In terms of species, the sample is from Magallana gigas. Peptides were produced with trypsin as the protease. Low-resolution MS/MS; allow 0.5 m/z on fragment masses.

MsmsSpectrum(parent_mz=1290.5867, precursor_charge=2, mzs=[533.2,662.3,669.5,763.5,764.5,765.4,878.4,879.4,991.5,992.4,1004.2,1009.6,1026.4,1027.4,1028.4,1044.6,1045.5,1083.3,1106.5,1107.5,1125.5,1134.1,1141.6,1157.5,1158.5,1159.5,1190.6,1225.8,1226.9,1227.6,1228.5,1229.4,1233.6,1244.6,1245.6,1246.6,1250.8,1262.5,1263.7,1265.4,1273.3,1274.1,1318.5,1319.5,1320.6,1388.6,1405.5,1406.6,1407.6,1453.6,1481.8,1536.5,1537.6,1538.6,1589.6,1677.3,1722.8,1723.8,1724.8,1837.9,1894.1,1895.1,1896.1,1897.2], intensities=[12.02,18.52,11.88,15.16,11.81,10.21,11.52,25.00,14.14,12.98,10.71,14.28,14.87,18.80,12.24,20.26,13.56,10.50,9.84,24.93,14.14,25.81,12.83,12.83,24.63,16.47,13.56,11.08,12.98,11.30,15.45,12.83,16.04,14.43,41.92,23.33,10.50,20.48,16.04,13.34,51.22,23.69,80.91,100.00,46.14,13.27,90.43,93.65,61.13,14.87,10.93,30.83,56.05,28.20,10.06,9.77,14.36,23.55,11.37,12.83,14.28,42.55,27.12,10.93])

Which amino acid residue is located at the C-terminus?
R = arginine.

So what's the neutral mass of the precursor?
Subtract 1.00728 from the m/z and multiply the result by 2: 2579.159 Da.

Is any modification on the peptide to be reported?
No, there is none to report.

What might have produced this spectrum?
NSITGTLGNWMSPDDLDTELNMR (confidence 99%)

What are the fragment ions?
- y4, 533.2
- y5, 662.3
- y6, 763.5
- y7, 878.4
- y8, 991.5
- y9, 1106.5
- y11, 1318.5
- y12, 1405.5
- y13, 1536.5
- y14, 1722.8
- y17 2+, 1004.2
- y22 2+, 1233.6
- b10, 1044.6
- b12, 1262.5
- b15, 1589.6
- y12-NH3, 1388.6
- b7-H2O, 669.5
- b10-H2O, 1026.4
- b10-NH3, 1027.4
- b11-H2O, 1157.5
- b11-NH3, 1158.5
- b12-H2O, 1244.6
- b10-NH3 13C, 1028.4
- b10 13C, 1045.5
- b11-NH3 13C, 1159.5
- b12 13C, 1263.7
- y12 13C, 1406.6

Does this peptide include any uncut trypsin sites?
There are none.

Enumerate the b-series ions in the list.
b10, b12 and b15.